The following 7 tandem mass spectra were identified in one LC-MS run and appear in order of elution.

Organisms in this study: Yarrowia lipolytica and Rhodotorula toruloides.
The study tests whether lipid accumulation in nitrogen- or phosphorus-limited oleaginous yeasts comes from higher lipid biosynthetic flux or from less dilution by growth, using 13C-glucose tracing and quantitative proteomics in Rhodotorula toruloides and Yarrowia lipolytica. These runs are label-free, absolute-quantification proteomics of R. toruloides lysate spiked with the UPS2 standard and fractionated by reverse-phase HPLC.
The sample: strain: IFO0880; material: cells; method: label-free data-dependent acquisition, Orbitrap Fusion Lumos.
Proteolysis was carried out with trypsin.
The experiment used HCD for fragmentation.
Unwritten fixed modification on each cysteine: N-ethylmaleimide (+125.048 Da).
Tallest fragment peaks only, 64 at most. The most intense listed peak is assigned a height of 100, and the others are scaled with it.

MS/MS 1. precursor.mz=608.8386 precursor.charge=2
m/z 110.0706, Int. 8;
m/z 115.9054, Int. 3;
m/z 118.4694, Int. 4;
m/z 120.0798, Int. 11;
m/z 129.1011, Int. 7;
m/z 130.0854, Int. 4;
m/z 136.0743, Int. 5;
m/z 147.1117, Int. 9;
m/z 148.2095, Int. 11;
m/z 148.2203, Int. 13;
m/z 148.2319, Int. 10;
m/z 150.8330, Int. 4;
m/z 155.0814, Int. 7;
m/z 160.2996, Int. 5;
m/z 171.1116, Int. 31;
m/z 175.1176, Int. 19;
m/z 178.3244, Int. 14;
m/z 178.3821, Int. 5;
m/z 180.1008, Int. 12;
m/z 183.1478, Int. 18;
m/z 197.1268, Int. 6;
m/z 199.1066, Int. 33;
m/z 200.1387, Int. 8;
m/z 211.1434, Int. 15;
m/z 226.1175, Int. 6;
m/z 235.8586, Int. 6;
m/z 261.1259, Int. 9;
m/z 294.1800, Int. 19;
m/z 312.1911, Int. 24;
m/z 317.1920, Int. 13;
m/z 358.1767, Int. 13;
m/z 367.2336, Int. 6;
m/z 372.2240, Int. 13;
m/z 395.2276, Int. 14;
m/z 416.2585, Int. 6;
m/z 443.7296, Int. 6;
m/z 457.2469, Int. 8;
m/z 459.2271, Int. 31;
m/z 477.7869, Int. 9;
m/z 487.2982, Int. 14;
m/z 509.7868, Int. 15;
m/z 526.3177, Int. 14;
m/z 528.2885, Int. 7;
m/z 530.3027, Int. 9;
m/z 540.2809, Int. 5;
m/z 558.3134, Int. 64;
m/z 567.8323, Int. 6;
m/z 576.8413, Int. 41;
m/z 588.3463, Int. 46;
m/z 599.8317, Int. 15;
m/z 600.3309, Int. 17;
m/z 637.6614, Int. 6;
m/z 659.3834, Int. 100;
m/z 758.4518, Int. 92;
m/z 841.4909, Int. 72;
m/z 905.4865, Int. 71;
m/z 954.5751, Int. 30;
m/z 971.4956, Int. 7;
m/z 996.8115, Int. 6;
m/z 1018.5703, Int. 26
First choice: TPIM[Oxidation]VATAVAAR, probability 99%
Assignments: 171.11 a(2)+ | 175.12 y(1)+ | 183.15 PI-CO internal | 199.11 b(2)+ | 211.14 PI internal | 261.13 IM[Oxidation] internal | 294.18 b(3)-H2O+ | 312.19 b(3)+ | 317.19 y(3)+ | 358.18 PIM[Oxidation] internal | 395.23 b(4)-CH4SO+ | 416.26 y(4)+ | 457.25 PIM[Oxidation]V internal | 459.23 b(4)+ | 477.79 y(10)-CH4SO++ | 487.30 y(5)+ | 509.79 y(10)++ | 526.32 y(11)-CH4SO++ | 540.28 b(5)-H2O+ | 558.31 y(11)++ | 576.84 p-CH4SO++ | 588.35 y(6)+ | 599.83 p-H2O++ | 600.33 p-NH3++ | 659.38 y(7)+ | 758.45 y(8)+ | 841.49 y(9)-CH4SO+ | 905.49 y(9)+ | 954.58 y(10)-CH4SO+ | 1018.57 y(10)+

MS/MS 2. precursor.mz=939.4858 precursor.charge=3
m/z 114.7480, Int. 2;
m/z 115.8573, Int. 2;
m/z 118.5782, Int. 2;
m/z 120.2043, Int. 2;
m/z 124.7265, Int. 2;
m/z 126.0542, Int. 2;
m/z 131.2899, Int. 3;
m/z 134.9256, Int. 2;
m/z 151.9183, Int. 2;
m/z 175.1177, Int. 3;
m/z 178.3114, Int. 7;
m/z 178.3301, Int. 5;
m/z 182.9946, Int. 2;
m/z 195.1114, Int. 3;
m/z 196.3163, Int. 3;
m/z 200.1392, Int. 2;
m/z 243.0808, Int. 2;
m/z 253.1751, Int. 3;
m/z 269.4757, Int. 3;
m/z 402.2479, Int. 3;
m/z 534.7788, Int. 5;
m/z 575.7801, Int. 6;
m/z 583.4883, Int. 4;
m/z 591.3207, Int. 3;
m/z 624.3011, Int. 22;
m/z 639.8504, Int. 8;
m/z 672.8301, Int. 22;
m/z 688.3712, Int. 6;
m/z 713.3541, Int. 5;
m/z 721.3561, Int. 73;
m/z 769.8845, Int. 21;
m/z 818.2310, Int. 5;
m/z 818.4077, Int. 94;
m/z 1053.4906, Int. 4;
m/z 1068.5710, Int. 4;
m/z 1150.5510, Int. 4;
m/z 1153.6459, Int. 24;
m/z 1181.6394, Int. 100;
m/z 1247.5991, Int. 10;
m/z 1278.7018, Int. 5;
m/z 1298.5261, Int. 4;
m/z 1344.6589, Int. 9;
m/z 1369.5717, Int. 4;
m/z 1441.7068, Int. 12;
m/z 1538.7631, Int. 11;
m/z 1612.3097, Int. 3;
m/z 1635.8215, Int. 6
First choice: GRGPPPPPPSAGLPPPPPPPGADSPAPGER, probability 90%
Assignments: 175.12 y(1)+ | 195.11 PP internal | 534.78 b(12)++ | 575.78 y(12)++ | 591.32 b(13)++ | 624.30 y(13)++ | 639.85 b(14)++ | 672.83 y(14)++ | 688.37 b(15)++ | 713.35 y(7)+ | 721.36 y(15)++ | 769.88 y(16)++ | 818.41 y(17)++ | 1053.49 y(11)+ | 1068.57 b(12)+ | 1150.55 y(12)+ | 1153.65 a(13)+ | 1181.64 b(13)+ | 1247.60 y(13)+ | 1278.70 b(14)+ | 1344.66 y(14)+ | 1441.71 y(15)+ | 1538.76 y(16)+ | 1635.82 y(17)+

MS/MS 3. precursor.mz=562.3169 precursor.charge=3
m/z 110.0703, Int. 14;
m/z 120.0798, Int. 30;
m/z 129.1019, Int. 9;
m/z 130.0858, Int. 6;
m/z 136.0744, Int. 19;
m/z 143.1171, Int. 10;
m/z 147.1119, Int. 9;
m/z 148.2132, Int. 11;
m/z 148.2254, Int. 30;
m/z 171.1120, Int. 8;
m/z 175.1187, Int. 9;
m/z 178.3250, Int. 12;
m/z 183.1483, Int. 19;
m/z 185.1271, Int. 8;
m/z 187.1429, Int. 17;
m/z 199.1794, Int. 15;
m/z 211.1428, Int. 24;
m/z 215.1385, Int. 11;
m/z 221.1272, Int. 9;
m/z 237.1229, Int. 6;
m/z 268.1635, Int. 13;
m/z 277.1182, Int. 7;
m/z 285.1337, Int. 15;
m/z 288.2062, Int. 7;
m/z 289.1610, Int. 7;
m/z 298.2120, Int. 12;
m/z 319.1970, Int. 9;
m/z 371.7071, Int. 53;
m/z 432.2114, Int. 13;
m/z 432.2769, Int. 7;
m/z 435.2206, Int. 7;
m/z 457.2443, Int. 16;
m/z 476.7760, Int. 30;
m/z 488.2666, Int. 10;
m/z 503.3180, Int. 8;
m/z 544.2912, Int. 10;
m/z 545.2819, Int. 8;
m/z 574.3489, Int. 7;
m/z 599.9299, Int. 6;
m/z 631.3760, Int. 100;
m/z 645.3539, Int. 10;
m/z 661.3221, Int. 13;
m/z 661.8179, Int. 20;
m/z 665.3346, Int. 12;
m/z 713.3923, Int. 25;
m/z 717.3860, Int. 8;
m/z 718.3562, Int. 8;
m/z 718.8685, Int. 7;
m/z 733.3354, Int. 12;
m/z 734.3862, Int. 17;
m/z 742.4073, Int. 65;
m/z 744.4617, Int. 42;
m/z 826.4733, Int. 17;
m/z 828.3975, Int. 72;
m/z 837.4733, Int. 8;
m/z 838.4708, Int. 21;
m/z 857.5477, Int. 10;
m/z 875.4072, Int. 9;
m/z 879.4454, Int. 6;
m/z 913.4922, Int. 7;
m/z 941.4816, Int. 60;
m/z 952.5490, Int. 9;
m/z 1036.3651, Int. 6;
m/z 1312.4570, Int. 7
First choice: GLAHATGGYLLGAALTAK, probability 99%
Assignments: 110.07 imm(H) | 129.10 y(1)-H2O+ | 130.09 y(1)-NH3+ | 136.07 imm(Y) | 143.12 a(2)+ | 147.11 y(1)+ | 171.11 b(2)+ | 319.20 y(3)+ | 432.28 y(4)+ | 503.32 y(5)+ | 574.35 y(6)+ | 631.38 y(7)+ | 645.35 y(14)-NH3++ | 665.33 b(8)+ | 713.39 y(15)-H2O++ | 744.46 y(8)+ | 828.40 b(9)+ | 857.55 y(9)+ | 913.49 a(10)+ | 941.48 b(10)+
Probable second peptide in the scan: GLPLPPIGSGSK/2 at m/z 561.83, with 268.16 b(3)+ | 435.22 y(5)+ | 742.41 y(8)+ | 952.55 y(10)+

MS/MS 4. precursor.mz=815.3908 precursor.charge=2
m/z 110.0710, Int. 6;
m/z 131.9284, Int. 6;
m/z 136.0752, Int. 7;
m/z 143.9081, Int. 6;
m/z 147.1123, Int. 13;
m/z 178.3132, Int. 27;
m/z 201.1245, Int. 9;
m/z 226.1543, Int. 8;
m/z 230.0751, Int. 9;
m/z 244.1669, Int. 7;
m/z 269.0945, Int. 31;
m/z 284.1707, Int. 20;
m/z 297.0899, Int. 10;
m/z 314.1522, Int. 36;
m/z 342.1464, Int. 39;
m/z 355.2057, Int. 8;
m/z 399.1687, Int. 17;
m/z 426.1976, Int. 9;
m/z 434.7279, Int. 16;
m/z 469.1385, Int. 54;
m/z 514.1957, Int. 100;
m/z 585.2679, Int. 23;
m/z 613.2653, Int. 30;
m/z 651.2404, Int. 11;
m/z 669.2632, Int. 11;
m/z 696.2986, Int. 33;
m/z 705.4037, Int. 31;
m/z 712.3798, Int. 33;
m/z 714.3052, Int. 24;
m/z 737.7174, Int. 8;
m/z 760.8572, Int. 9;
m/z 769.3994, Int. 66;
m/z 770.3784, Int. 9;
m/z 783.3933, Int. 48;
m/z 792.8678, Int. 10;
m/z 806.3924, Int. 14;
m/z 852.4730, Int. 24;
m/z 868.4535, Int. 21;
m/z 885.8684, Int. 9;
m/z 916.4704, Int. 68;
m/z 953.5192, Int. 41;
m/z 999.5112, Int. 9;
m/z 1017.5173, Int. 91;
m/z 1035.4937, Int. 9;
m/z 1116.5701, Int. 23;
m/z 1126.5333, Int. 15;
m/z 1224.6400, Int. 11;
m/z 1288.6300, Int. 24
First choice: CIGDVTFGPM[Oxidation]LAHK, probability 99%
Assignments: 110.07 imm(H) | 147.11 y(1)+ | 201.12 VT internal | 284.17 y(2)+ | 314.15 a(2)+ | 342.15 b(2)+ | 355.21 y(3)+ | 399.17 b(3)+ | 514.20 b(4)+ | 585.27 a(5)+ | 613.27 b(5)+ | 696.30 b(6)-H2O+ | 705.40 y(7)-CH4SO+ | 712.38 y(6)+ | 714.31 b(6)+ | 769.40 y(7)+ | 783.39 p-CH4SO++ | 806.39 p-H2O++ | 852.47 y(8)-CH4SO+ | 916.47 y(8)+ | 953.52 y(9)-CH4SO+ | 999.51 y(9)-H2O+ | 1017.52 y(9)+ | 1116.57 y(10)+ | 1224.64 y(12)-CH4SO+ | 1288.63 y(12)+

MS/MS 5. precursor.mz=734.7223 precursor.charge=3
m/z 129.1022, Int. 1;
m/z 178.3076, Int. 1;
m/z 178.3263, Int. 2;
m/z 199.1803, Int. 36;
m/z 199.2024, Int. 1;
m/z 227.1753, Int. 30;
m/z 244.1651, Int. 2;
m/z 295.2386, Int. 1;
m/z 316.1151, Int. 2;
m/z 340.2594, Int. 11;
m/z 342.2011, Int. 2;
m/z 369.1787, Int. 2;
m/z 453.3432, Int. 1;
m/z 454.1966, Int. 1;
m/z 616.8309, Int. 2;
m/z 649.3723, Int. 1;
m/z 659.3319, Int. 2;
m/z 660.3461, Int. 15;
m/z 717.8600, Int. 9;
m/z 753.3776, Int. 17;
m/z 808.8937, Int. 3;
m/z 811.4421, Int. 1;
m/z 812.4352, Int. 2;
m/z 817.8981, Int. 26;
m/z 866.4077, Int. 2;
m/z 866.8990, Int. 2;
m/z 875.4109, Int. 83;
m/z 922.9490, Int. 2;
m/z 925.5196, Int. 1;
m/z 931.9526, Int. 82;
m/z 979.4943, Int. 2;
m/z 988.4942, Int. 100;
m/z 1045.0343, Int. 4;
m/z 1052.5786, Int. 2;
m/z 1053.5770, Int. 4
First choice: LIILDEADSMTTGAQQALRR, probability 90%
Assignments: 199.18 a(2)+ | 227.18 b(2)+ | 316.12 DEA internal | 340.26 b(3)+ | 342.20 ILD internal | 453.34 b(4)+ | 616.83 y(11)++ | 659.33 y(18)+++ | 660.35 y(12)++ | 717.86 y(13)++ | 753.38 y(14)++ | 808.89 y(15)-H2O++ | 817.90 y(15)++ | 866.41 y(16)-H2O++ | 866.90 y(16)-NH3++ | 875.41 y(16)++ | 922.95 y(17)-H2O++ | 931.95 y(17)++ | 979.49 y(18)-H2O++ | 988.49 y(18)++ | 1045.03 y(19)++

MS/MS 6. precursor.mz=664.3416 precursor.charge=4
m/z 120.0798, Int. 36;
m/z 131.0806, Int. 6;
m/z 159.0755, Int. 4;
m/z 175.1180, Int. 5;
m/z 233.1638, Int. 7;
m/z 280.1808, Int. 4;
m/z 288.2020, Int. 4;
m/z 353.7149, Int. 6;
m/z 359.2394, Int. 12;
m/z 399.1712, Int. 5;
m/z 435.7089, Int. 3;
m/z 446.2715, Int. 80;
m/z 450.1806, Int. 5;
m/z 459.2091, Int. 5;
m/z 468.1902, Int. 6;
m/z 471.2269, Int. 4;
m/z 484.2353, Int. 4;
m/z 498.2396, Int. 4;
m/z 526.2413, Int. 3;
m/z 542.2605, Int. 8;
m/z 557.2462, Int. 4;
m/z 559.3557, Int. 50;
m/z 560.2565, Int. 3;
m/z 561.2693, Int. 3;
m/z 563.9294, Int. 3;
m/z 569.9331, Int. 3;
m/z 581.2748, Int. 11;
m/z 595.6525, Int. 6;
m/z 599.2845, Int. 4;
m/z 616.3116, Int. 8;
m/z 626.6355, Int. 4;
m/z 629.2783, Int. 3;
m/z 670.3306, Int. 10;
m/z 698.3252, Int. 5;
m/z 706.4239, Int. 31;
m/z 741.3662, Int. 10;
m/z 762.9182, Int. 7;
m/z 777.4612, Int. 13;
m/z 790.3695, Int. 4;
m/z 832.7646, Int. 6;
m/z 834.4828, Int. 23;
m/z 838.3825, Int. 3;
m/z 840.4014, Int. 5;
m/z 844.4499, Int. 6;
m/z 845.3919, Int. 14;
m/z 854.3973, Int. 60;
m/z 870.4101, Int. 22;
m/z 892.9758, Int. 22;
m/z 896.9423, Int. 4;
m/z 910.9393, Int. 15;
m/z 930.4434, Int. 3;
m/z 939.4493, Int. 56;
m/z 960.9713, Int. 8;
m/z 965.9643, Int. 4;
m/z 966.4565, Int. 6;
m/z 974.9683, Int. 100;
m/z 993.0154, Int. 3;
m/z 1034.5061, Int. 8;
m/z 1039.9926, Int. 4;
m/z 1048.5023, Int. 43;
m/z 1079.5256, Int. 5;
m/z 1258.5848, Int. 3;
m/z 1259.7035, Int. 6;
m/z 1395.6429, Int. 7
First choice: SAFNHLAEPYGAHPSQIGAFLSALR, probability 99%
Assignments: 120.08 imm(F) | 131.08 a(2)+ | 159.08 b(2)+ | 175.12 y(1)+ | 280.18 y(5)++ | 288.20 y(2)+ | 353.71 y(6)++ | 359.24 y(3)+ | 435.71 b(8)++ | 446.27 y(4)+ | 484.24 b(9)++ | 498.24 b(14)+++ | 526.24 PYGAH internal | 557.25 b(5)+ | 559.36 y(5)+ | 569.93 b(16)+++ | 595.65 y(17)+++ | 626.64 b(18)+++ | 670.33 b(6)+ | 698.33 b(13)++ | 706.42 y(6)+ | 741.37 b(7)+ | 762.92 y(15)++ | 777.46 y(7)+ | 790.37 b(15)++ | 832.76 y(23)+++ | 834.48 y(8)+ | 844.45 y(16)++ | 845.39 b(16)-H2O++ | 854.40 b(16)++ | 870.41 b(8)+ | 892.98 y(17)++ | 910.94 b(17)++ | 930.44 b(18)-H2O++ | 939.45 b(18)++ | 965.96 b(19)-H2O++ | 966.46 b(19)-NH3++ | 974.97 b(19)++ | 993.02 y(19)++ | 1039.99 b(20)-NH3++ | 1048.50 b(20)++ | 1258.58 b(12)+ | 1259.70 y(12)+ | 1395.64 b(13)+

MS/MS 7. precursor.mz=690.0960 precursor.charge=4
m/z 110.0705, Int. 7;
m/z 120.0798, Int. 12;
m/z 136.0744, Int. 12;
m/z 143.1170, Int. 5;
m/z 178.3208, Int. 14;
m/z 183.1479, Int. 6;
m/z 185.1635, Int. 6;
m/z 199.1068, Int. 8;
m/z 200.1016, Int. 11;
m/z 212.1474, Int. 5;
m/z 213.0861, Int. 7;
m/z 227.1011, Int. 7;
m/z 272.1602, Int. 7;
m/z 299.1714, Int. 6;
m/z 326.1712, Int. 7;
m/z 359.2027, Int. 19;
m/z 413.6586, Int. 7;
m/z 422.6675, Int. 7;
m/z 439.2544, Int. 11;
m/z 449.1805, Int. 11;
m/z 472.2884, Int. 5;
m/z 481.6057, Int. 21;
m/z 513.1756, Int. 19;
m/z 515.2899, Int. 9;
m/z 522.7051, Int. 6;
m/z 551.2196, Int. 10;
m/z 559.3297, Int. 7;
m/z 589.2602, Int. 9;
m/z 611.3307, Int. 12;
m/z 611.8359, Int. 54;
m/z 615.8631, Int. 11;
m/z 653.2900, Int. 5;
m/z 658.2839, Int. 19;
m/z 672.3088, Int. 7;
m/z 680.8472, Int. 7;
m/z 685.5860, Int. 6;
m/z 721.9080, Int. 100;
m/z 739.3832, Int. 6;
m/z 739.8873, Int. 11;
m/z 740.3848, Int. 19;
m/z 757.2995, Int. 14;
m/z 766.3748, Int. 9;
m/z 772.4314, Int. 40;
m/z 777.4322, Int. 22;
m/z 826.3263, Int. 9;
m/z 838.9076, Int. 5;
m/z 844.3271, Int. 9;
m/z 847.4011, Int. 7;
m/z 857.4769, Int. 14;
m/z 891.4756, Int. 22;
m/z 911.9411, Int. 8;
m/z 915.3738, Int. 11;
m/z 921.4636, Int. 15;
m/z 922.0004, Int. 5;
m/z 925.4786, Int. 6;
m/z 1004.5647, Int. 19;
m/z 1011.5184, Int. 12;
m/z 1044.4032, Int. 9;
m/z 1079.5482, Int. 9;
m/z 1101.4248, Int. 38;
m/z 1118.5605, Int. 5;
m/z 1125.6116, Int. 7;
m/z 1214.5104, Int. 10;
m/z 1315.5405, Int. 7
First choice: HEDMPFSAEGITPDLIINPHAIPSR, probability 99%
Assignments: 110.07 imm(H) | 120.08 imm(F) | 199.11 TP internal | 213.09 PD internal | 272.16 GIT internal | 326.17 PDL internal | 359.20 y(3)+ | 413.66 b(7)-H2O++ | 422.67 b(7)++ | 439.25 PDLI internal | 449.18 b(8)-H2O++ | 472.29 y(4)+ | 481.61 y(13)+++ | 513.18 b(4)+ | 515.29 y(14)+++ | 522.71 b(9)++ | 551.22 b(10)++ | 559.33 y(10)++ | 589.26 PFSAEG internal | 615.86 y(11)++ | 658.28 b(12)++ | 685.59 p-H2O++++ | 721.91 y(13)++ | 757.30 b(6)+ | 772.43 y(14)++ | 777.43 y(7)+ | 826.33 b(7)-H2O+ | 844.33 b(7)+ | 857.48 y(16)++ | 891.48 y(8)+ | 915.37 b(8)+ | 922.00 y(17)++ | 1004.56 y(9)+ | 1044.40 b(9)+ | 1101.42 b(10)+ | 1214.51 b(11)+ | 1315.54 b(12)+